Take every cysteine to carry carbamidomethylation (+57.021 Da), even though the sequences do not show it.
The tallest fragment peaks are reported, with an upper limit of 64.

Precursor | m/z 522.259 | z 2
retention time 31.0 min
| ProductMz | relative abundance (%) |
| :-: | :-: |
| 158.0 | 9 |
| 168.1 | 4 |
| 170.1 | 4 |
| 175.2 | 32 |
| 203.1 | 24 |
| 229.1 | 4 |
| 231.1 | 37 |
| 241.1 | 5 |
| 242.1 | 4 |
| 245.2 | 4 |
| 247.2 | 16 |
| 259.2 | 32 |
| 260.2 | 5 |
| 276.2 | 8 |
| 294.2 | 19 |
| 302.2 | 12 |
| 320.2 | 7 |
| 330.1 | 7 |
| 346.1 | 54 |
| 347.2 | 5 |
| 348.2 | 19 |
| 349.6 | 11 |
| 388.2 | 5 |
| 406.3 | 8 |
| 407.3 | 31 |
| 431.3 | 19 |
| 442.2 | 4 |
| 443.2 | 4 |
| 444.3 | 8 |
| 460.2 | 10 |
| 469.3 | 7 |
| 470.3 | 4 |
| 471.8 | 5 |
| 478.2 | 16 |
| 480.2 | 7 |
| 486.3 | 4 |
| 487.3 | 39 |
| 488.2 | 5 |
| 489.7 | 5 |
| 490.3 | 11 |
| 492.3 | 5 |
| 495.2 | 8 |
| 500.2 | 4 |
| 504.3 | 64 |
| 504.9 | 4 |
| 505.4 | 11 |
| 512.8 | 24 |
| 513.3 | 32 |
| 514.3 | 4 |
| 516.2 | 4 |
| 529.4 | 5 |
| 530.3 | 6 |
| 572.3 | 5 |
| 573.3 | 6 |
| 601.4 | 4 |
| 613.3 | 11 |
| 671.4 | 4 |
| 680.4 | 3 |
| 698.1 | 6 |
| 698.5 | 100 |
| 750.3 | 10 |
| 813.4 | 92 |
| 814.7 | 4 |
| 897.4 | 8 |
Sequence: TEDPAVHFK
Reliability: 0.99
Modifications: none
Elemental formula: C47H70N12O15
Theoretical neutral mass: 1042.5084 Da
Intensity explained: 52%
Bond coverage: 8 of 8
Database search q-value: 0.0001
From protein: Clathrin heavy chain (AB1Y20_005212, A0AB34J4Q6)
Position in protein: 123-131
Taxon: Prymnesium parvum
Precursor neutral mass: 1042.503 Da
Order not fixed by the main ion series: none
Peaks accounted for:
mz,ion
203.1,a2
231.1,b2
276.2,y2-H2O
294.2,y2
346.1,b3
349.6,y6^2+
407.3,y7^2+
431.3,y3
443.2,b4
471.8,y8^2+
486.3,a5
513.3,p-H2O^2+
530.3,y4
601.4,y5
613.3,b6
680.4,y6-H2O
698.5,y6
750.3,b7
813.4,y7
897.4,b8

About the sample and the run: The sample is from Prymnesium parvum. For digestion, trypsin was used. Spectra were recorded on Orbitrap Fusion using CID fragmentation. The fragment scans are low resolution (about ±0.5 m/z).